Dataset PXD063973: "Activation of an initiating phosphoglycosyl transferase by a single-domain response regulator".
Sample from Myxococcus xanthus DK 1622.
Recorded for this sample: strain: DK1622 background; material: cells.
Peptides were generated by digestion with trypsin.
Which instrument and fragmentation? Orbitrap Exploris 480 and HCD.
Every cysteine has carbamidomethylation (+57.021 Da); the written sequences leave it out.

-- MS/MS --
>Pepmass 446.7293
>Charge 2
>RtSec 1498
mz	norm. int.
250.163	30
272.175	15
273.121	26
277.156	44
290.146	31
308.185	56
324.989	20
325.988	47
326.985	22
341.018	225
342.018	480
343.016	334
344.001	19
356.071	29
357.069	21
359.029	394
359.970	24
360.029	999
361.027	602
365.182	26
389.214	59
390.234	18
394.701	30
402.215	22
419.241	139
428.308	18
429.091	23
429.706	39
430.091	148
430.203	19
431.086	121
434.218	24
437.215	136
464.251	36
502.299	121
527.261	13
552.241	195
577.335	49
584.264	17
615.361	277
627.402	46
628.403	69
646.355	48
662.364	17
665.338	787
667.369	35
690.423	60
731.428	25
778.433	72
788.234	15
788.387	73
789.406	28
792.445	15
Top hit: NILDFDR [95%]
PTMs: none; Formula: C39H61N11O13; Error: -1.1 ppm; Matched intensity: 19%; Bonds covered: 4 of 6; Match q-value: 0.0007; Source protein: DNA 3'-5' helicase (MXAN_1992, Q1DAU6); Protein positions: 262-268; Neutral mass: 891.444 Da; Order not fixed by the main ion series: N1-I2, D6-R7
What each peak is:
mz,ion
273.121,y2-17
290.146,y2
437.215,y3
552.241,y4
665.338,y5